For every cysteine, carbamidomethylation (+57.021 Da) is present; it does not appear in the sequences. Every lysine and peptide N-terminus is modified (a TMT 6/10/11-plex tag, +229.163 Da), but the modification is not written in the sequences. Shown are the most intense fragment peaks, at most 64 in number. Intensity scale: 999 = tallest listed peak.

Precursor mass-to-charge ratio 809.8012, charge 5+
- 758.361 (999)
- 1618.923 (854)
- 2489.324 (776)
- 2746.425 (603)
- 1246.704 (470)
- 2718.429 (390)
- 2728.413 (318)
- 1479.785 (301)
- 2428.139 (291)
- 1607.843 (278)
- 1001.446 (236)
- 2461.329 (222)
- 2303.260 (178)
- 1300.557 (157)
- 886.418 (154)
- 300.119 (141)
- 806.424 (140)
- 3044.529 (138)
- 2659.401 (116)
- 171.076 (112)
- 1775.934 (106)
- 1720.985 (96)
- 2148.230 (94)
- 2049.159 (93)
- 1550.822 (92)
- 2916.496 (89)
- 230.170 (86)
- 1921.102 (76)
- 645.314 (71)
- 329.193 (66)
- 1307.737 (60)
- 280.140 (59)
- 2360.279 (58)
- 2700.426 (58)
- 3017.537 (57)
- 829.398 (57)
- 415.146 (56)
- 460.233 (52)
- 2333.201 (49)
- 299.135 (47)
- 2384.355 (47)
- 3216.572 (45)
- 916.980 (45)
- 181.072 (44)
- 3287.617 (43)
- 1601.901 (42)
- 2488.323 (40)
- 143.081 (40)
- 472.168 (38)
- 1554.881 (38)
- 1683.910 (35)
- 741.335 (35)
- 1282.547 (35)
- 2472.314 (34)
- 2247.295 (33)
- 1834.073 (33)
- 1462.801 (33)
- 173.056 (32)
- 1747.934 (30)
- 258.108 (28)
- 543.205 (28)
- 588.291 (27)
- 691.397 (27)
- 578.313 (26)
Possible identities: unassigned
Measured neutral mass: 4043.970 Da

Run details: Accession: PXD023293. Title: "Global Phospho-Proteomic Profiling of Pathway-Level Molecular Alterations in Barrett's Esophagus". Species of origin: Homo sapiens. The sample: material: esophageal biopsy; multiplexed: Barrett's esophagus, paired adjacent normal and non-Barrett's control biopsies. Proteins were digested with trypsin. The instrument in this experiment was Q Exactive HF-X. The software merged each recognised isotope cluster into one peak at charge 1.